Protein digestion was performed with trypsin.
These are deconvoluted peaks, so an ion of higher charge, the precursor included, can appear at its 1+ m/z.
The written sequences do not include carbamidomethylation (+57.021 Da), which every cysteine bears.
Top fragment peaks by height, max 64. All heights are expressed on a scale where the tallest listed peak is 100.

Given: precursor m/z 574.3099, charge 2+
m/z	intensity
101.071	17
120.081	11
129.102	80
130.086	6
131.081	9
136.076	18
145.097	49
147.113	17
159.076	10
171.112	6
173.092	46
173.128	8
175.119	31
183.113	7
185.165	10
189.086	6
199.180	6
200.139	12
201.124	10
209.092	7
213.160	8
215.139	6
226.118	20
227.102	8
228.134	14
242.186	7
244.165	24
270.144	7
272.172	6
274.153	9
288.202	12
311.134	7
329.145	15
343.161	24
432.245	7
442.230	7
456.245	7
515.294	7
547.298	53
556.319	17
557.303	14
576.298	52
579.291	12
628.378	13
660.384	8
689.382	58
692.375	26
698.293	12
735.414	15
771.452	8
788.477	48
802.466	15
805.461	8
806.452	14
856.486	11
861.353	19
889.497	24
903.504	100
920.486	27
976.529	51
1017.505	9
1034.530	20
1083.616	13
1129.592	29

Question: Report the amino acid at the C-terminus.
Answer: It is arginine (R).

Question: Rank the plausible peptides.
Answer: {"LNDILEM[+15.9949]KR": "99%"}

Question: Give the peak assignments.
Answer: 175.119: y(1)+; 200.139: a(2)+; 228.134: b(2)+; 343.161: b(3)+; 456.245: b(4)+; 515.294: y(4)-CH4SO+; 579.291: y(4)+; 628.378: y(5)-CH4SO+; 692.375: y(5)+; 805.461: y(6)+; 856.486: y(7)-CH4SO+; 920.486: y(7)+; 1017.505: y(8)-NH3+; 1034.530: y(8)+

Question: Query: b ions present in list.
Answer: b2, b3 and b4.

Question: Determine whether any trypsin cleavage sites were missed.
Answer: 1 altogether: after K8.